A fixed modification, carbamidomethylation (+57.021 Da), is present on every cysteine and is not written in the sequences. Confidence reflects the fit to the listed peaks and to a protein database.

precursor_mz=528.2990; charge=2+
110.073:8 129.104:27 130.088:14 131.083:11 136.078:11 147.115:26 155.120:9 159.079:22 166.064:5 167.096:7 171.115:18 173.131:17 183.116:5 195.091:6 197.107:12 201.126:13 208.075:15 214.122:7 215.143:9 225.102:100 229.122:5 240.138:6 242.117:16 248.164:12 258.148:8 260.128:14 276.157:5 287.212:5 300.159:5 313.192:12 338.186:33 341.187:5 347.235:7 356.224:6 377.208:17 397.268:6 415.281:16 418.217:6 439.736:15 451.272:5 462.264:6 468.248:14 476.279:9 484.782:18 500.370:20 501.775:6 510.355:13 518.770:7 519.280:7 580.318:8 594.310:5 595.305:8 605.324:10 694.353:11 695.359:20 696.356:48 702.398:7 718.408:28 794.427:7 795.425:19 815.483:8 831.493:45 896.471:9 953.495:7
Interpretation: SHLIEVTEK
Match confidence: confident
Other contenders: n/a
Mods: none; Monoisotopic mass: 1054.5659 Da; Precursor mass error: +16.6 ppm; Share of listed intensity explained: 43%; Precursor neutral mass: 1054.583 Da; Specificity: one end was not made by the enzyme; Order not fixed by the main ion series: none
Ion assignments:
110.073  imm(H)
129.104  y(1)-H2O
130.088  y(1)-NH3
147.115  y(1)
197.107  a(2)
225.102  b(2)
258.148  y(2)-H2O
276.157  y(2)
338.186  b(3)
356.224  LIE internal
377.208  y(3)
451.272  b(4)
476.279  y(4)
484.782  y(8)++
580.318  b(5)
605.324  y(5)
718.408  y(6)
831.493  y(7)

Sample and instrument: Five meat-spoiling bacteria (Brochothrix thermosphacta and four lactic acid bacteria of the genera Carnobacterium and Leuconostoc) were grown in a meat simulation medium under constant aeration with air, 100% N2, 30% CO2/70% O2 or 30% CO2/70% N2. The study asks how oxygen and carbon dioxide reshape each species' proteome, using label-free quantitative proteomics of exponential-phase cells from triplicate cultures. Sample details: material: bacterial cells; medium: meat simulation medium; time: exponential growth phase. Protease for the digest: trypsin. These are HCD spectra acquired on Q Exactive HF-X.